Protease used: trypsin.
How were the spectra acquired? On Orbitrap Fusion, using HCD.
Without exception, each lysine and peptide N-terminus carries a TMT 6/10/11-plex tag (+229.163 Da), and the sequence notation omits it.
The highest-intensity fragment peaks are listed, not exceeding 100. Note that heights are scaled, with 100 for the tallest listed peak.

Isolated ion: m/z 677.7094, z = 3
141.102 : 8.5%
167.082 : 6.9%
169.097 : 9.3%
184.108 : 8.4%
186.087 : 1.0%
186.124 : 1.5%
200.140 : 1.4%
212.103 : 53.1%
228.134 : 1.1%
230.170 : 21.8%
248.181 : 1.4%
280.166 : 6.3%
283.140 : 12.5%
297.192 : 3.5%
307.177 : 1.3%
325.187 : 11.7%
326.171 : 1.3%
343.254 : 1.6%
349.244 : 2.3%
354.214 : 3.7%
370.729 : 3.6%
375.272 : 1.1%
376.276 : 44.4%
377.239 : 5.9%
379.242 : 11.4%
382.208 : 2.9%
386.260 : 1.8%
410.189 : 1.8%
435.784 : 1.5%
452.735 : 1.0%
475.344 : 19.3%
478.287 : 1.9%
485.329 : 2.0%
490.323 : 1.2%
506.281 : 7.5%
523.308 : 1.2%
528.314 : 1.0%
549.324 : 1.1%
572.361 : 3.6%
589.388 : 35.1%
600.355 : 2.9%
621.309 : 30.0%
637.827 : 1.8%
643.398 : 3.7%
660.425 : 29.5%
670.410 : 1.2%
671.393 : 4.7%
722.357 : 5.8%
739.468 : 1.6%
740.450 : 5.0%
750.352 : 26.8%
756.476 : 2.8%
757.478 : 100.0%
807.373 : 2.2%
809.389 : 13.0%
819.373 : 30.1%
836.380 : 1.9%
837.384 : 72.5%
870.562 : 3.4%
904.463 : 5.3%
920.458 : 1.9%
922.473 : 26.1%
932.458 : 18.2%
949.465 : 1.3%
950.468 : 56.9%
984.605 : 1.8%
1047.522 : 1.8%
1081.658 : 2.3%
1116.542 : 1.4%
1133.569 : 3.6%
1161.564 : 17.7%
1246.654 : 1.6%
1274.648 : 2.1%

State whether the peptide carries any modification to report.
No, none to report.

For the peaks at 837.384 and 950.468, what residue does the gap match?
The two peaks differ by 113.084; this matches leucine or isoleucine (L/I), residue mass 113.084.

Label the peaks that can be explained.
757.478  y5
837.384  b5
950.468  b6
212.103  int(PN)
376.276  y1
589.388  y3
819.373  b5-H2O
621.309  b3
660.425  y4
750.352  b4
922.473  a6
230.170  intact tag
475.344  y2
932.458  b6-H2O
1161.564  b8
809.389  a5
283.140  int(PAN)
325.187  int(LPN)
379.242  y5++
169.097  int(PA)
141.102  int(PA-CO)
184.108  int(PN-CO)
506.281  b2
377.239  b1
722.357  a4
740.450  y5-NH3
643.398  y4-NH3
370.729  y5-NH3++
572.361  y3-NH3
1133.569  a8
870.562  y6
382.208  int(PANV)
1081.658  y8
349.244  a1
1274.648  b9
478.287  a2
984.605  y7
1047.522  b7
1246.654  a9
435.784  y6++
200.140  int(NL-CO)
228.134  int(NL)
186.087  int(AN)

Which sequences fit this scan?
FEDESLPNLPANVK
Reliability: 99%
Lower-ranked matches: none in contention